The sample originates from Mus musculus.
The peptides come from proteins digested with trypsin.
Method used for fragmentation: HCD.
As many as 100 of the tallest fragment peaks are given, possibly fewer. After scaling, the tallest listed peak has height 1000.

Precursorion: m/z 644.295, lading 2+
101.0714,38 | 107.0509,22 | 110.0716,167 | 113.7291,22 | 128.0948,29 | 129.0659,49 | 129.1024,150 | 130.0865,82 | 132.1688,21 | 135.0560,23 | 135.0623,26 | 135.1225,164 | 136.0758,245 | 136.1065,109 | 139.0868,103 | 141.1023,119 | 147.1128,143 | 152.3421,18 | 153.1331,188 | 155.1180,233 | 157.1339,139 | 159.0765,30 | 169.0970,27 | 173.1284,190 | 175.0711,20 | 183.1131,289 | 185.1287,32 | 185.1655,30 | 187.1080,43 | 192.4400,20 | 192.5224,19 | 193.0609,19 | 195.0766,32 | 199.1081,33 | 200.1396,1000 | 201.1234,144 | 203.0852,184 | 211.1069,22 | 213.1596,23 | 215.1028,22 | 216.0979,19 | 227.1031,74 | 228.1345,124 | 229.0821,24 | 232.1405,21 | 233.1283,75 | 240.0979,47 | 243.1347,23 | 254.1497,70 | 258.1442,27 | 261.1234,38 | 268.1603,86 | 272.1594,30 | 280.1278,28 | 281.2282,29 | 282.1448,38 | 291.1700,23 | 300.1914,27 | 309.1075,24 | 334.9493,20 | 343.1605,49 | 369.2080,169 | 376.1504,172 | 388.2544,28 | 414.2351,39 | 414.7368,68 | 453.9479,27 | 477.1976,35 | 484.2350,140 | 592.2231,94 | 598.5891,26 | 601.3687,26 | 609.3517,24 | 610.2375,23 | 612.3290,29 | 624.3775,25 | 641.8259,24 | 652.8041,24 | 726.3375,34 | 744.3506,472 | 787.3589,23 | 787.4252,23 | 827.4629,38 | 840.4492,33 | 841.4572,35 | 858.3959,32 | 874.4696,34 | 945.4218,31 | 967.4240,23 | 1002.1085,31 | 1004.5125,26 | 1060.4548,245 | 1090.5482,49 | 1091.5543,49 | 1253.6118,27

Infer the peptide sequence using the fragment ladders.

In neutral form, the 2+ precursor at m/z 644.295 has a mass of 1286.575 Da.

Beginning at water plus a proton (19.018), read the y ions from the C-terminus:
y1 153.1331: +134.1153 = K(+6.02)
y2 268.1603: +115.0272 = D
y3 369.2080: +101.0477 = T
y4 484.2350: +115.0270 = D
y6 744.3506: +260.1156 = a gap (could be L/I + M(+15.99), or P + Y, in either order)
y7 858.3959: +114.0453 = N
y8 945.4218: +87.0259 = S
y9 1060.4548: +115.0330 = D
How far from the last y ion to MH+? 227.13 = a gap (could be A + R, or L/I + N, or Q + V, in either order)

We read the b series from the N-terminus, starting from a proton (1.007):
b2 228.1345: +227.1272 = a gap (could be A + R, or L/I + N, or Q + V, in either order)
b3 343.1605: +115.0260 = D

What the steps support is <227.1272>DSN<260.1156>DTDK(+6); they leave the rest open.

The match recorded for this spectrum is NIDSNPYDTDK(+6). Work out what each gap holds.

The gap of 227.1272 is NI, calculated 227.127.
The gap of 260.1156 is PY, calculated 260.116.
Peptide mass: 1286.572 Da (calculated).

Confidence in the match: very high
What each peak is:
- 200.1396: a2
- 744.3506: y6
- 1060.4548: y9
- 136.0758: immonium Y
- 153.1331: y1
- 376.1504: internal PYD
- 369.2080: y3
- 135.1225: y1-18
- 484.2350: y4
- 228.1345: b2
- 136.1065: y1-17
- 592.2231: internal PYDTD
- 268.1603: y2
- 233.1283: internal PY-28
- 343.1605: b3
- 261.1234: internal PY
- 477.1976: internal PYDT
- 726.3375: y6-18
- 858.3959: y7
- 945.4218: y8
- 211.1069: b2-17